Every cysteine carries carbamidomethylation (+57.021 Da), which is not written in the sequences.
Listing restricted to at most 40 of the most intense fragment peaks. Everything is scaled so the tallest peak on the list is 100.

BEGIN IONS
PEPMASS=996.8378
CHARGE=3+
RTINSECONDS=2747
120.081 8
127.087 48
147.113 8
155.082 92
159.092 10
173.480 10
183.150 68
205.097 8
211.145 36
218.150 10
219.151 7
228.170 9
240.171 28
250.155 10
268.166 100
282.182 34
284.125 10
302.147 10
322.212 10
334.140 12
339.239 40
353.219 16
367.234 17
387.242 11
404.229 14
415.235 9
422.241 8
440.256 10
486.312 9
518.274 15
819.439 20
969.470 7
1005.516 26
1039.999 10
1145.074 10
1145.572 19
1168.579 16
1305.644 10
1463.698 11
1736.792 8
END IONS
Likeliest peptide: GPLVFGEPIAASLGTDGTHYWSK(+86.04)NWAK - 0.90
Mods: hydroxyisobutyrylation on K23
Chemical formula: C139H202N34O40
Calculated mass: 2987.4818 Da
Mass error: +3.3 ppm
Backbone bonds with an ion: 15 of 26
Protein's organism: Mus musculus
Order not fixed by the main ion series: G1-P2, F5-E7, P8-I9, A10-L13, G14-D16, G17-T18, S22-K23
Ion assignments:
- 268.166: b3
- 155.082: b2
- 183.150: int PL-CO
- 127.087: a2
- 339.239: a4
- 211.145: int PL
- 282.182: int PIA
- 240.171: a3
- 1005.516: y7
- 819.439: y6
- 1145.572: y20²⁺ 13C
- 367.234: b4
- 353.219: int PIAA
- 1168.579: y8
- 518.274: y4
- 404.229: y3
- 334.140: int FGE
- 1463.698: y11
- 1145.074: y20²⁺
- 1039.999: y18²⁺
- 284.125: int GEP
- 159.092: W immonium
- 250.155: b3-H2O
- 218.150: y2
- 1305.644: y9
- 1736.792: y14
- 205.097: int FG
- 147.113: y1
- 120.081: F immonium

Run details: The sample material stems from Mus musculus. Protease: trypsin. Run on Q Exactive Plus, fragmented with HCD.